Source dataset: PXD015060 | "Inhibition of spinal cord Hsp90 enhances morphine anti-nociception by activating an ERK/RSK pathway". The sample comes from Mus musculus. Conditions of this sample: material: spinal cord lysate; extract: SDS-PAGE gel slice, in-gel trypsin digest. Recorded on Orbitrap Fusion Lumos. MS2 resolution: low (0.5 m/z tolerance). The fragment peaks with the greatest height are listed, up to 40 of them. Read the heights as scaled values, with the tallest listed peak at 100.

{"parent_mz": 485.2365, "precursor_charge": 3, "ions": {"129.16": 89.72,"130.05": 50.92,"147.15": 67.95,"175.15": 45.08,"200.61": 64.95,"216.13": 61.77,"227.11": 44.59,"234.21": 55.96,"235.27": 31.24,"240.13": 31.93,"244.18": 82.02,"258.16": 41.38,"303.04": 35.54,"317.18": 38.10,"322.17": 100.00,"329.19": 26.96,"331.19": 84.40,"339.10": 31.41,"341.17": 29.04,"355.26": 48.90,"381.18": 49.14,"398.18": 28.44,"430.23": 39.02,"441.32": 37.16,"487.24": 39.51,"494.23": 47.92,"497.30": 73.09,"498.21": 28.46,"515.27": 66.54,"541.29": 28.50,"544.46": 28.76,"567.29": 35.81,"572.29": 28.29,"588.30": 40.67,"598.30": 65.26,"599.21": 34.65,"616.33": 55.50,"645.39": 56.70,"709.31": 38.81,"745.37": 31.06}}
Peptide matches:
1. SRSPSTESQLM(+15.99)SK 0.99
Modified residues: oxidation on M11
Formula: C57H100N18O24S
Theoretical neutral mass: 1452.6879 Da
Precursor mass error: -0.1 ppm
Bond coverage: 9 of 12
Source protein: Beta-adducin (Add2, Q9QYB8)
Position in protein: 528-540
Measured neutral mass: 1452.688 Da
Annotation:
- 129.16: y1-18
- 331.19: b3
- 244.18: b2
- 497.30: b5-18
- 147.15: y1
- 515.27: b5
- 216.13: a2
- 234.21: y2
- 616.33: b6
- 381.18: y3
- 355.26: y6^2
- 494.23: y4
- 258.16: b5^2
- 709.31: y6
- 745.37: b7